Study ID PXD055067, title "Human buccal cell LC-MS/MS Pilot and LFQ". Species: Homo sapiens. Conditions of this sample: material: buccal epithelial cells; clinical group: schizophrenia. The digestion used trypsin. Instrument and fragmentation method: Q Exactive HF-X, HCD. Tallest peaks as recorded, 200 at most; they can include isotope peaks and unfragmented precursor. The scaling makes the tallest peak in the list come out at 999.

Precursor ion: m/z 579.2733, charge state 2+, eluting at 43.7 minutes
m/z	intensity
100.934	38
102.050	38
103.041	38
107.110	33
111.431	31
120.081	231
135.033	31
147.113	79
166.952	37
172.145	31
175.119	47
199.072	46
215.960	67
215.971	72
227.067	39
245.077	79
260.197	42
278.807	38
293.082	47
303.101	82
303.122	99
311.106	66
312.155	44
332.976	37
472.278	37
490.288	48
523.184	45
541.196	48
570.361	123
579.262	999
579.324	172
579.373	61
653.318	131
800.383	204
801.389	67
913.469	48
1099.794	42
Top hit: EDIFM[+31.9898]ETLK, 90%
Molecular formula: C50H80N10O19S | Calculated monoisotopic mass: 1156.5322 Da | Bonds covered: 6 of 8 | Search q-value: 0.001 | Precursor neutral mass: 1156.532 Da
Explained peaks: 120.081 -> imm(F), 147.113 -> y1, 227.067 -> b2-H2O, 245.077 -> b2, 260.197 -> y2, 293.082 -> int. M[+31.9898]E, 311.106 -> int. FM[+31.9898], 472.278 -> y4-H2O, 490.288 -> y4, 541.196 -> int. FM[+31.9898]ET, 653.318 -> y5, 800.383 -> y6, 801.389 -> y6 13C, 913.469 -> y7